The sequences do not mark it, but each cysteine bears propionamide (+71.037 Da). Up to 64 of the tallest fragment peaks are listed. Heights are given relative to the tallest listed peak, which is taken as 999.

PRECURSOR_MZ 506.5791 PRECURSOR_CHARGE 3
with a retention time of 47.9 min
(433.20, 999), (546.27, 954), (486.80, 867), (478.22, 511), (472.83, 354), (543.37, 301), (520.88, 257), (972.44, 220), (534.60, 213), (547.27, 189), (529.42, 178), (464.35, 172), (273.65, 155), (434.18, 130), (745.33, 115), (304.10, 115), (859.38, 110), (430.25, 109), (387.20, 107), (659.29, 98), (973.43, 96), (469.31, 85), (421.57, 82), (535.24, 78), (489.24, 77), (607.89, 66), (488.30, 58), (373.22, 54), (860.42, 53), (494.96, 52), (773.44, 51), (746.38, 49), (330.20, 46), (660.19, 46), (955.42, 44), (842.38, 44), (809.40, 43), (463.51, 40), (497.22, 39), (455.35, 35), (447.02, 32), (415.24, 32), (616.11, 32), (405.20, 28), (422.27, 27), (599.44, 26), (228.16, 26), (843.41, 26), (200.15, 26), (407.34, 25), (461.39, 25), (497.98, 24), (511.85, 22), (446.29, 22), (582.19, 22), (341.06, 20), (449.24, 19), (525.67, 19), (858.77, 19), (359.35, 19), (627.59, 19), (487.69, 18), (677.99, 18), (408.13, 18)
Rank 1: YSHDLENLIEER
Conf.: 99%
Other contenders: none close
Chemical formula: C65H100N18O24; Precursor mass error: -0.2 ppm; Share of listed intensity explained: 65%; Bonds covered: 5 of 11; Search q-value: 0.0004; Observed mass: 1516.715 Da
Ion assignments: 273.65 = y4++, 304.10 = y2, 330.20 = y5++, 373.22 = b6++, 387.20 = y6++, 415.24 = y3-H2O, 430.25 = b7++, 433.20 = y3, 434.18 = y3 isotope, 486.80 = b8++, 543.37 = b9++, 546.27 = y4, 547.27 = y4 isotope, 607.89 = b10++, 659.29 = y5, 660.19 = y5 isotope, 745.33 = b6, 746.38 = b6 isotope, 773.44 = y6, 842.38 = b7-NH3, 843.41 = b7-NH3 isotope, 859.38 = b7, 860.42 = b7 isotope, 955.42 = b8-NH3, 972.44 = b8, 973.43 = b8 isotope

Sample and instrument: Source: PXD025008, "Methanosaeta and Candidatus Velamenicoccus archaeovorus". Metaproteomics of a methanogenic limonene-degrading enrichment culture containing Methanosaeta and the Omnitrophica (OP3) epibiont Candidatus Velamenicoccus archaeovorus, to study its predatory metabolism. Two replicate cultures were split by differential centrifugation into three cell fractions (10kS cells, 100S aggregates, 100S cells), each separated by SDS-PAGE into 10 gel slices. Experimental condition: run type: fraction series; organism: Methanosaeta and Candidatus Velamenicoccus archaeovorus (enrichment culture); material: cells; medium: methanogenic medium with limonene as carbon source; fraction: gel slice 01. enzyme=trypsin. The mass spectrometer used was LTQ Orbitrap Velos, with CID as the fragmentation method. MS2 resolution: low (0.5 m/z tolerance).